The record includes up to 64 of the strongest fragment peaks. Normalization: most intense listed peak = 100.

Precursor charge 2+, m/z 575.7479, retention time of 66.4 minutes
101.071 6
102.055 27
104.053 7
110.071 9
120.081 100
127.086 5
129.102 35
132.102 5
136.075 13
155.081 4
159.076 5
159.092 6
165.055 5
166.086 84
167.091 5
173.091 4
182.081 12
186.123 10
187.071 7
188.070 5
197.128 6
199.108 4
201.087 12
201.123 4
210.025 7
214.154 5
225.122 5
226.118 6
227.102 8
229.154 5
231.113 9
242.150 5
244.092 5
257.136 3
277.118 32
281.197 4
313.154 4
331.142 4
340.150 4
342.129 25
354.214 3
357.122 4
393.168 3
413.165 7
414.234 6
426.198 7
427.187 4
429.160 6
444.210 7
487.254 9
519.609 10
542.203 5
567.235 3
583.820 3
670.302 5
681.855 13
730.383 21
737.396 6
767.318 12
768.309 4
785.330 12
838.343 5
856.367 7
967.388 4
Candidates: {"QLDSPEDAEF": "almost certain, 99%"}
PTMs: none
Elemental formula: C49H71N11O21
Bond coverage: 6 of 9
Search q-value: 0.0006
Protein: 26S proteasome non-ATPase regulatory subunit 3 (PSMD3, O43242)
Position in protein: 427-436
Neutral mass: 1149.481 Da
Residues whose order the peaks leave open: Q1-L2, D3-S4, P5-E6
Fragment assignments: 166.09 y1, 242.15 b2, 444.21 b4, 670.30 b6, 785.33 b7, 856.37 b8, 277.12 y2-H2O, 225.12 b2-NH3, 340.15 b3-NH3, 426.20 b4-H2O, 427.19 b4-NH3, 767.32 b7-H2O, 768.31 b7-NH3, 101.07 a1, 214.15 a2, 567.24 p-NH3^2, 159.08 int. DA-CO, 173.09 int. AE-CO, 187.07 int. DA, 199.11 int. PE-CO, 201.09 int. AE, 227.10 int. PE, 342.13 int. PED, 413.17 int. PEDA, 429.16 int. DSPE, 102.06 Imm-E, 120.08 Imm-F, 167.09 y1+i

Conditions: Taxonomy: Homo sapiens. Conditions of this sample: material: prefrontal cortex, sarkosyl-insoluble filament extract; clinical group: FTLD-TDP type C; extract: sarkosyl-insoluble, chymotrypsin digest; fraction: 1. The peptides come from proteins digested with chymotrypsin. Acquisition details: instrument Q Exactive Plus, fragmentation HCD.